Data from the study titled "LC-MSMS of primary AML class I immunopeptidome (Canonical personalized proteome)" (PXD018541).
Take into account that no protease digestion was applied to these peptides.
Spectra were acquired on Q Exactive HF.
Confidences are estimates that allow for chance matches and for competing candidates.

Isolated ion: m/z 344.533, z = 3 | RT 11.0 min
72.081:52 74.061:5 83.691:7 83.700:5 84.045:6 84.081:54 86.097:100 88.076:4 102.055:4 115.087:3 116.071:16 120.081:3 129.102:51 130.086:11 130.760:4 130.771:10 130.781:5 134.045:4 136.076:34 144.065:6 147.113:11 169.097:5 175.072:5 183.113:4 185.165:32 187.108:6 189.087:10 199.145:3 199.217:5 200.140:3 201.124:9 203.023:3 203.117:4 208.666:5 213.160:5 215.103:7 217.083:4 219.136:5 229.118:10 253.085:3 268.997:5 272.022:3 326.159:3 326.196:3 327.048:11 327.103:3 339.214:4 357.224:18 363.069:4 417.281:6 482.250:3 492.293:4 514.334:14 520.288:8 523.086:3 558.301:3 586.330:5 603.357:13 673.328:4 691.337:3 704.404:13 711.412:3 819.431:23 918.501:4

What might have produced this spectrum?
LVDTARTQK, 99%

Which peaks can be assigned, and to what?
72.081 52 immonium V
74.061 5 y(1)++
83.691 7 ?
83.700 5 ?
84.045 6 immonium Q-NH3
84.081 54 immonium K-NH3
86.097 100 immonium L/I
88.076 4 ?
102.055 4 ?
115.087 3 ?
116.071 16 ?
120.081 3 ?
129.102 51 y(1)-H2O+
130.086 11 y(1)-NH3+
130.760 4 ?
130.771 10 ?
130.781 5 ?
134.045 4 ?
136.076 34 ?
144.065 6 ?
147.113 11 y(1)+
169.097 5 ?
175.072 5 ?
183.113 4 ?
185.165 32 a(2)+
187.108 6 int. VD-CO
189.087 10 int. DT-CO
199.145 3 ?
199.217 5 ?
200.140 3 ?
201.124 9 ?
203.023 3 ?
203.117 4 ?
208.666 5 ?
213.160 5 b(2)+
215.103 7 int. VD
217.083 4 int. DT
219.136 5 ?
229.118 10 ?
253.085 3 ?
268.997 5 ?
272.022 3 ?
326.159 3 ?
326.196 3 ?
327.048 11 ?
327.103 3 ?
339.214 4 ?
357.224 18 ?
363.069 4 ?
417.281 6 ?
482.250 3 ?
492.293 4 ?
514.334 14 ?
520.288 8 ?
523.086 3 ?
558.301 3 ?
586.330 5 y(5)-NH3+
603.357 13 y(5)+
673.328 4 ?
691.337 3 ?
704.404 13 y(6)+
711.412 3 ?
819.431 23 y(7)+
918.501 4 y(8)+
Probable co-eluting peptide: RVTYPAKAK/3 at m/z 345.21, with 357.224 is b(3)+, 417.281 is y(4)+, 514.334 is y(5)+, 520.288 is b(4)+